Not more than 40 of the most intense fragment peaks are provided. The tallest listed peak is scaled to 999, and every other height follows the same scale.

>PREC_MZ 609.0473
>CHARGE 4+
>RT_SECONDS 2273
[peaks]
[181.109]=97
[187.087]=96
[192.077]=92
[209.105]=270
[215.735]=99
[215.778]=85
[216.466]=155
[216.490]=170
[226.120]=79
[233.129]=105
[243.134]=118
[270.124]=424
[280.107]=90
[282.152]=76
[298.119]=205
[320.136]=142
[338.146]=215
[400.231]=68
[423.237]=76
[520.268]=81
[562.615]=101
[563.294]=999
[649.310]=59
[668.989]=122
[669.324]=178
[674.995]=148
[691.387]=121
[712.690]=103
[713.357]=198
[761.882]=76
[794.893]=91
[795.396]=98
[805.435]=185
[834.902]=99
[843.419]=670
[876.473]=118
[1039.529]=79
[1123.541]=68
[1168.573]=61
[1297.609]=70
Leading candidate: [Gln->pyro-Glu]-QWIEAHPYKEEYANKPQRY
Probability: 0.99
Not ruled out: none found
Formula: C113H157N29O32; Monoisotopic mass: 2432.1549 Da; Cleavages seen: 12 of 18; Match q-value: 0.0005; Measured neutral mass: 2432.160 Da; Order not fixed by the main ion series: Q1-W2, E4-H6, P16-Y19
Labelled peaks: y4 = 563.29, y4++ = 282.15, y5 = 691.39, y6 = 805.44, y7 = 876.47, y8 = 1039.53, y8++ = 520.27, y9 = 1168.57, y10 = 1297.61, y10++ = 649.31, y11++ = 713.36, y12++ = 794.89, y13++ = 843.42, y13+++ = 562.62, y16+++ = 675.00, y17+++ = 712.69, b2 = 298.12, y13-NH3++ = 834.90, b2-H2O = 280.11, a2 = 270.12, internal AH-CO = 181.11, internal AH = 209.11, internal PQ = 226.12, internal IE = 243.13, internal EAH-H2O = 320.14, internal EAH = 338.15, y12++ isotope = 795.40

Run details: Organism: Hermetia illucens. Whole larvae collected 24 h after injection were ground in liquid nitrogen and lysed in 8 M urea with protease inhibitor, sonicated and centrifuged; peptides were collected by ultrafiltration and analysed by EASY-nLC 1200 nanoLC-MS/MS on a Q Exactive HF-X. Conditions of this sample: material: whole larvae; time: fifth-instar larvae, 24 h after challenge; treatment: untreated control; extract: 8 M urea lysate, ultrafiltration filtrate (peptides). Proteolytic digestion was not part of the sample preparation. Precursors were fragmented using HCD; instrument: Q Exactive HF-X.